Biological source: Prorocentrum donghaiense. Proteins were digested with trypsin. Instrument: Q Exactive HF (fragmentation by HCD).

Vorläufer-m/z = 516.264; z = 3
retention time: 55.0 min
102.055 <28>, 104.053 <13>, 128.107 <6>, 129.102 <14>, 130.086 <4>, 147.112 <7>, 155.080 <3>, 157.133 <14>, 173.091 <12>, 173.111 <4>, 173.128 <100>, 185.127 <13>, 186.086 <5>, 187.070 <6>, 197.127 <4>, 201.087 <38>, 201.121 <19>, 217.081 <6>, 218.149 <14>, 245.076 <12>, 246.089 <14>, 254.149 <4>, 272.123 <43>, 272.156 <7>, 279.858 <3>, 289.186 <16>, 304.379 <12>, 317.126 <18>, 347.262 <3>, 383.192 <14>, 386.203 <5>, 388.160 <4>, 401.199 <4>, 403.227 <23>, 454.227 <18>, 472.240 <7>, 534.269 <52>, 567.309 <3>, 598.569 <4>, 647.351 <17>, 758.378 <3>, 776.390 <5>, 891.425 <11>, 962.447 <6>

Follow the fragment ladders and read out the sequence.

At charge 3+, a precursor m/z of 516.264 gives a neutral mass of 1545.770 Da.

Reading from the C-terminal end, the y series starts at water plus a proton (19.018):
y1 147.112: +128.094 = K
y2 218.149: +71.037 = A
y3 289.186: +71.037 = A
y4 403.227: +114.041 = N
y5 534.269: +131.042 = M
y6 647.351: +113.082 = L/I
y7 776.390: +129.039 = E
y8 891.425: +115.035 = D
y9 962.447: +71.022 = A
Last y ion to whole peptide (MH+): 584.33 = residues not identified by this step

Here is the b series, read from the N-terminus and starting from a proton (1.007):
b2 201.121: +200.114 = tentatively L/I + S, or T + V, order unknown
b3 272.156: +71.035 = A
b4 401.199: +129.043 = E
b5 472.240: +71.041 = A

Given the precursor mass, the b ion at 472.240 and the y ion at 962.447 break bonds that are 113.10 apart: L/I

Sequence with mass gaps: {200.114}AEALADELMNAAK. L stands for leucine or isoleucine, which have the same mass.

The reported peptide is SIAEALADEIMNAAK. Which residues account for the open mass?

Gap 200.114 -> SI (200.116)
Total: 1545.771 Da calculated, 1545.770 Da from the precursor.

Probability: 99%
Labelled peaks:
a2	173.128
y5	534.269
int AEA	272.123
int AE	201.087
imm(E)	102.055
y4	403.227
b2	201.121
b5-H2O	454.227
int MNA	317.126
y6	647.351
y3	289.186
int IA-CO	157.133
y2	218.149
b4-H2O	383.192
y1-H2O	129.102
int MN	246.089
imm(M)	104.053
int IA	185.127
int AE-CO	173.091
int DE	245.076
y8	891.425
b3	272.156
y1	147.112
b5	472.240
int AD	187.070
y9	962.447
int DE-CO	217.081
y7	776.390
y4-NH3	386.203
int NA	186.086
b4	401.199
y1-NH3	130.086
int MNAA	388.160
b3-H2O	254.149
b6-H2O	567.309
y7-H2O	758.378